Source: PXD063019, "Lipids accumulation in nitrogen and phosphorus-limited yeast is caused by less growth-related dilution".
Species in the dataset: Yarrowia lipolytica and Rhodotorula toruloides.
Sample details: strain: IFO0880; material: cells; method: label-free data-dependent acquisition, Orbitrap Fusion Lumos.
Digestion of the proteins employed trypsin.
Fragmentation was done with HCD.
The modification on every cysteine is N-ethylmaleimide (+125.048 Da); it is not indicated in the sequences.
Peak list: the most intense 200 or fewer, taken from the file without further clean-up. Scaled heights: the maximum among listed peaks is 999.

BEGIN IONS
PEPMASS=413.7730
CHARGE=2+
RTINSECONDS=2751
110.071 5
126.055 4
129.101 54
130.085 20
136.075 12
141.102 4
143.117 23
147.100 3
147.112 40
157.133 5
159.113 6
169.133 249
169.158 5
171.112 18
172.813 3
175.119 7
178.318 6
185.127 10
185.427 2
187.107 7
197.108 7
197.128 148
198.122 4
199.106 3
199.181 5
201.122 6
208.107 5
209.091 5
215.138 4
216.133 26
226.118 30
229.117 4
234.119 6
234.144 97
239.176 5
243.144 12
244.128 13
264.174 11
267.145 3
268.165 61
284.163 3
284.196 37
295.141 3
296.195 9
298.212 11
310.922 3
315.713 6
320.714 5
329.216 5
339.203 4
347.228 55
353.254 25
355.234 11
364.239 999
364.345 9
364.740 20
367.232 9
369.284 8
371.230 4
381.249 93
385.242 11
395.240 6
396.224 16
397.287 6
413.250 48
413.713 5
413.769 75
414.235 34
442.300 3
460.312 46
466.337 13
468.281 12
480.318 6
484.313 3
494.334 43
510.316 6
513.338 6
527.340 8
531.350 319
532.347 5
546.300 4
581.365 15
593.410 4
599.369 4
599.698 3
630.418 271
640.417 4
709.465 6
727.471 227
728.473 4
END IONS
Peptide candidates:
- VPVALISK (prob. 0.99)
Share of listed intensity explained: 88%; Bonds covered: 7 of 7; Order taken from the database: none
Ion assignments: y1-18 129.10 | y1-17 130.09 | VA-28 internal 143.12 | y1 147.11 | AL-28 internal 157.13 | a2 169.13 | VA internal 171.11 | AL internal 185.13 | b2 197.13 | IS internal 201.12 | y2-18 216.13 | y2 234.14 | PVA internal 268.17 | VAL internal 284.20 | b3 296.20 | ALI internal 298.21 | y6^2 315.71 | y3-18 329.22 | y3 347.23 | y7-18^2 355.23 | y7^2 364.24 | y7^2 isotope 364.74 | b4 367.23 | PVAL internal 381.25 | ALIS internal 385.24 | p^2 413.77 | y4-18 442.30 | y4 460.31 | b5 480.32 | PVALI internal 494.33 | y5-18 513.34 | y5 531.35 | PVALIS internal 581.37 | y6 630.42 | y7-18 709.47 | y7 727.47 | y7 isotope 728.47